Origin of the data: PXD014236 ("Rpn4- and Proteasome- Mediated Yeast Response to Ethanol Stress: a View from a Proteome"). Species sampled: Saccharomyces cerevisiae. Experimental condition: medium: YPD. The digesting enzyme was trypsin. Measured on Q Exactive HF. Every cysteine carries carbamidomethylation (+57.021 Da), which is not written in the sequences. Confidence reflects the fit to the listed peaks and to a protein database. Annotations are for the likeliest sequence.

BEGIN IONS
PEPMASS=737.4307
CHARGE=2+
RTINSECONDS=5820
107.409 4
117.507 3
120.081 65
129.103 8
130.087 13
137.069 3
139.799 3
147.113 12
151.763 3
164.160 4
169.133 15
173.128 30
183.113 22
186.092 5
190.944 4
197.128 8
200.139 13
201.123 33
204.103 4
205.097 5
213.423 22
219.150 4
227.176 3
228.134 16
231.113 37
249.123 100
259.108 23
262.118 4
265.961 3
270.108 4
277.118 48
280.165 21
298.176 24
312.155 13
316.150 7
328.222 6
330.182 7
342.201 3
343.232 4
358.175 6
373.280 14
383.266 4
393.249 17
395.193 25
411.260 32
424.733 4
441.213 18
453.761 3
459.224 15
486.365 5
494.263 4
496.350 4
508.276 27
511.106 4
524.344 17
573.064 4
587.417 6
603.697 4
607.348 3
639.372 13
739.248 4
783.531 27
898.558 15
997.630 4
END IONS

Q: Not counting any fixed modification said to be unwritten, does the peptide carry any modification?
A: No.

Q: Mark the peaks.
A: 249.123 a2, 120.081 immonium F, 277.118 b2, 201.123 VT internal, 411.260 PVTI internal, 173.128 VT-CO internal, 783.531 y7, 298.176 PVT internal, 259.108 b2-H2O, 183.113 VT-H2O internal, 280.165 PVT-H2O internal, 524.344 PVTII internal, 459.224 b4-H2O, 169.133 PV-CO internal, 898.558 y8, 373.280 y3, 312.155 VDP internal, 130.087 y1-NH3, 147.113 y1, 129.103 y1-H2O, 197.128 PV internal, 316.150 TVD internal, 358.175 b3-H2O, 328.222 TII internal, 587.417 y5, 486.365 y4, 383.266 y7-H2O²⁺, 997.630 y9, 227.176 II internal

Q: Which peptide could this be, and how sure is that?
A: EFVTVDPVTIIIK
Probability: 0.99

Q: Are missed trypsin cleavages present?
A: None.